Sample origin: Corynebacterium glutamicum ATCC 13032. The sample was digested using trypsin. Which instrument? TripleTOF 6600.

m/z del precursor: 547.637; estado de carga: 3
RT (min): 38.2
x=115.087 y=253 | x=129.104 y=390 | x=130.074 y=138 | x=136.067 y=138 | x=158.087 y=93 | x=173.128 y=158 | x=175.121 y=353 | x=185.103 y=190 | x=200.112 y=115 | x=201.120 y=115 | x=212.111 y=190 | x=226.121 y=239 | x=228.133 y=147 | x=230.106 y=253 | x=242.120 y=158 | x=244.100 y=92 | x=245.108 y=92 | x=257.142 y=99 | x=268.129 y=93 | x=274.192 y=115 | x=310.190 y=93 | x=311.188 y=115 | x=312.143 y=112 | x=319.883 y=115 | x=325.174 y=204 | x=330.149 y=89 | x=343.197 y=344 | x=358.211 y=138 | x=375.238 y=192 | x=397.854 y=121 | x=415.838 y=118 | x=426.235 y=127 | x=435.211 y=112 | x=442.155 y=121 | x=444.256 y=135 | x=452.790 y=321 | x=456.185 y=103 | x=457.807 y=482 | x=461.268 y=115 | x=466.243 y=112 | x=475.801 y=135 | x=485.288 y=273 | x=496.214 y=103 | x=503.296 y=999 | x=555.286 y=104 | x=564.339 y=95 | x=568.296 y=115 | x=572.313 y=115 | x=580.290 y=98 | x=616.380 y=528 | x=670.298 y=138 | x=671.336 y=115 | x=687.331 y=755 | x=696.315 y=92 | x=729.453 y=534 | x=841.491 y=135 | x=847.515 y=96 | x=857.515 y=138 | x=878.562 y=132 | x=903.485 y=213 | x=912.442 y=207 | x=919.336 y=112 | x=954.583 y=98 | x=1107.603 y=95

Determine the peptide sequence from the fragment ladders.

Taking the precursor at m/z 547.637 with its charge of 3+, we get a neutral mass of 1639.889 Da.

y series from the C-terminal end, starting value H2O + H+ (19.018):
y1 175.121: +156.103 = R
y2 274.192: +99.071 = V
y3 375.238: +101.046 = T
y4 503.296: +128.058 = Q
y5 616.380: +113.084 = L/I
y6 729.453: +113.073 = L/I
y7 857.515: +128.062 = Q
y8 954.583: +97.068 = P
What remains between the final y ion and the whole peptide (MH+)? 686.31 = a stretch of undetermined residues

Reading the b ions from the N-terminus, with a proton (1.007) as the start:
b? 343.197: +342.190 = maybe R + W; order not shown
b? 572.313: +229.116 = maybe Q + T; order not shown
b? 687.331: +115.018 = D
b? 912.442: +225.111 = maybe P + Q; order not shown

The steps fix [gap 342.190][gap 229.116]DPQLLQTVR, where a mass stands for residues that they leave open. Read L as L or I.

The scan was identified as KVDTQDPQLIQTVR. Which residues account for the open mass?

- KVD: calculated 342.190, observed 342.190
- TQ: calculated 229.106, observed 229.116
The whole peptide comes to 1639.889 Da, against 1639.889 measured.

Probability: 0.99
Peaks accounted for: 503.30 y4; 687.33 b6; 729.45 y6; 616.38 y5; 175.12 y1; 343.20 b3; 485.29 y4-H2O; 226.12 int. PQ; 912.44 b8; 375.24 y3; 670.30 b6-NH3; 358.21 y3-NH3; 857.52 y7; 426.24 b4-H2O; 274.19 y2; 572.31 b5; 555.29 b5-NH3; 954.58 y8